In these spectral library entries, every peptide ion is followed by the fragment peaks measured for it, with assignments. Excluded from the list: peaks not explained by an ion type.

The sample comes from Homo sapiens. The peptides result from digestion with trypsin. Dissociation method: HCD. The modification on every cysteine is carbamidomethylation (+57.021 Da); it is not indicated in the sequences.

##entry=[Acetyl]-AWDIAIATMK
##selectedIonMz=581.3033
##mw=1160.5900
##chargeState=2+
129.103|22 [y_1-H2O+]; 130.087|9 [y_1-NH3+]; 147.113|17 [y_1+]; 157.134|7 [internal-IA-CO]; 159.092|100 [immonium W]; 185.129|9 [internal-IA]; 201.124|8 [internal-DI-CO]; 229.119|4 [internal-DI]
256.167|3 [internal-AIA]; 268.167|4 [internal-IAT-H2O]; 274.119|6 [internal-WD-CO]; 278.154|16 [y_2+]; 282.124|3 [b_2-H2O+]; 286.176|5 [internal-IAT]; 302.115|62 [internal-WD]; 357.214|8 [internal-AIAT]
379.202|23 [y_3+]; 413.241|4 [internal-DIAI]; 415.161|32 [b_3+]; 432.229|12 [y_4-H2O+]; 450.239|26 [y_4+]; 500.253|3 [a_4+]; 516.266|3 [y_9-NH3++]; 528.248|13 [b_4+]
545.314|5 [y_5-H2O+]; 563.324|21 [y_5+]; 599.280|5 [b_5+]; 616.348|4 [y_6-H2O+]; 634.361|56 [y_6+]; 729.435|3 [y_7-H2O+]; 747.446|28 [y_7+]; 844.467|4 [y_8-H2O+]
862.473|29 [y_8+]
//
Match confidence: 99%

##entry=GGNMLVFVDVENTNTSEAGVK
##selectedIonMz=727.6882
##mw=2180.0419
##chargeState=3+
102.056|16 [immonium E]; 120.081|78 [immonium F]; 129.103|100 [y_1-H2O+]; 130.087|18 [y_1-NH3+]; 147.113|32 [y_1+]; 185.166|13 [internal-LV-CO]; 187.108|37 [internal-VD-CO]; 201.124|12 [internal-VE-CO]
213.160|17 [internal-LV]; 215.104|26 [internal-VD]; 216.098|18 [internal-NT]; 219.150|68 [internal-VF-CO]; 228.135|11 [internal-AGV]; 229.094|68 [b_3+]; 229.119|14 [internal-VE]; 245.133|13 [internal-ML]
247.145|50 [internal-VF]; 303.203|14 [y_3+]; 344.146|11 [internal-DVE]; 360.135|27 [b_4+]; 360.229|12 [internal-LVF]; 362.172|56 [internal-FVD]; 374.241|29 [y_4+]; 445.223|17 [y_9-NH3++]
456.192|39 [b_5-NH3+]; 461.241|30 [internal-VFVD]; 473.220|29 [b_5+]; 503.284|15 [y_5+]; 555.260|26 [b_6-NH3+]; 572.286|28 [b_6+]; 590.322|26 [y_6+]; 691.362|38 [y_7+]
805.406|53 [y_8+]; 906.456|40 [y_9+]; 1002.488|15 [y_10-H2O+]; 1003.476|27 [y_10-NH3+]; 1020.499|57 [y_10+]; 1131.533|20 [y_11-H2O+]; 1132.519|29 [y_11-NH3+]; 1149.539|44 [y_11+]
1248.609|14 [y_12+]; 1345.626|11 [y_13-H2O+]; 1346.617|18 [y_13-NH3+]; 1363.641|32 [y_13+]
//
Match confidence: 99%

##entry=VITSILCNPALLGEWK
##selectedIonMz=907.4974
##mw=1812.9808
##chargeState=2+
129.102|9 [y_1-H2O+]; 130.086|6 [y_1-NH3+]; 147.113|10 [y_1+]; 159.092|14 [immonium W]; 169.098|11 [internal-PA]; 171.077|8 [internal-TS-H2O]; 173.128|5 [internal-SI-CO]; 185.165|86 [a_2+]
189.087|9 [internal-TS]; 197.128|5 [internal-IT-H2O]; 201.124|10 [internal-SI]; 212.103|7 [internal-NP]; 213.160|100 [b_2+]; 215.139|11 [internal-IT]; 227.176|6 [internal-IL]; 274.121|8 [internal-LC]
275.081|10 [internal-CN]; 282.181|24 [internal-PAL]; 283.140|9 [internal-NPA]; 284.160|50 [internal-ITS-H2O]; 296.196|14 [b_3-H2O+]; 300.155|5 [internal-LGE]; 302.171|18 [internal-ITS]; 314.207|21 [b_3+]
333.192|43 [y_2+]; 383.228|51 [b_4-H2O+]; 388.164|8 [internal-LCN]; 395.265|13 [internal-PALL]; 396.223|8 [internal-NPAL]; 401.238|17 [b_4+]; 415.254|12 [internal-ITSI]; 443.170|11 [internal-CNPA]
444.229|6 [y_3-H2O+]; 462.236|6 [y_3+]; 486.327|5 [a_5+]; 496.313|23 [b_5-H2O+]; 514.326|6 [b_5+]; 519.256|56 [y_4+]; 581.331|13 [internal-PALLGE]; 632.341|38 [y_5+]
745.424|24 [y_6+]; 816.465|7 [y_7+]; 913.513|62 [y_8+]; 1027.556|21 [y_9+]; 1187.589|25 [y_10+]; 1300.672|21 [y_11+]
//
Match confidence: 99%

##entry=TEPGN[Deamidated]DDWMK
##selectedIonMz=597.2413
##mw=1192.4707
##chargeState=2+
127.086|2 [internal-PG-CO]; 129.102|6 [y_1-H2O+]; 130.086|2 [y_1-NH3+]; 147.113|9 [y_1+]; 155.081|5 [internal-PG]; 159.090|2 [immonium W]; 203.102|56 [a_2+]; 231.097|31 [b_2+]
270.108|2 [internal-PGN[Deamidated]]; 278.152|7 [y_2+]; 385.133|8 [internal-PGN[Deamidated]D]; 464.231|13 [y_3+]; 482.197|100 [y_8++]; 500.161|12 [internal-PGN[Deamidated]DD]; 579.259|9 [y_4+]; 686.243|6 [internal-PGN[Deamidated]DDW]
694.285|8 [y_5+]; 809.311|15 [y_6+]; 866.334|35 [y_7+]; 945.373|2 [y_8-H2O+]; 946.364|1 [y_8-NH3+]; 963.387|59 [y_8+]
//
Match confidence: 99%